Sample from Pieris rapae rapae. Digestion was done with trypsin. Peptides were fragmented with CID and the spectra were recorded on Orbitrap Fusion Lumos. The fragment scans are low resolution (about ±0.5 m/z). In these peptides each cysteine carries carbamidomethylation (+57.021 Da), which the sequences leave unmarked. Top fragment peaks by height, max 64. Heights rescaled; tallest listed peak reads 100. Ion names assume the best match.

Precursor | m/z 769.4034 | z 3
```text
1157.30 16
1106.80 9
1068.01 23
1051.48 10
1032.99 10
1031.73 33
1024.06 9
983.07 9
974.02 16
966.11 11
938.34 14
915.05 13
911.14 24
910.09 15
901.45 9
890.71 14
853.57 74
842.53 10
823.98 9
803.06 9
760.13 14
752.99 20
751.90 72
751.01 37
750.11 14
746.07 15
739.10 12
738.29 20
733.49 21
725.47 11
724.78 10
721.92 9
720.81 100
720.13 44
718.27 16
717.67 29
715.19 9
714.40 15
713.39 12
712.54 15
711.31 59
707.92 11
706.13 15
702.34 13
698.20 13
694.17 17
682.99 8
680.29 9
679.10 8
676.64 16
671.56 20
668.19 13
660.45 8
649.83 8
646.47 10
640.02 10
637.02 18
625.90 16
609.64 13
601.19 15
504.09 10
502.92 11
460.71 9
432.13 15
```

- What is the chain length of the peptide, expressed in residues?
  Its length is 19 residues.

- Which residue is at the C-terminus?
  It is arginine (R).

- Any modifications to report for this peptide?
  No.

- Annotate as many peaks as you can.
  y3 at 432.13 | y10²⁺ at 640.02 | y5 at 660.45 | b12²⁺ at 702.34 | y18³⁺ at 720.81 | b14²⁺ at 823.98 | y14²⁺ at 853.57 | y15²⁺ at 910.09 | y16²⁺ at 974.02 | y17²⁺ at 1031.73

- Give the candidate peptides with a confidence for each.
  FPDQLSNILEVFKDIDKER, confident

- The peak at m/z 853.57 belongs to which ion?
  Ion: y14²⁺. m/z: 853.57. Corresponds to the last 14 residues (SNILEVFKDIDKER), charge 2+.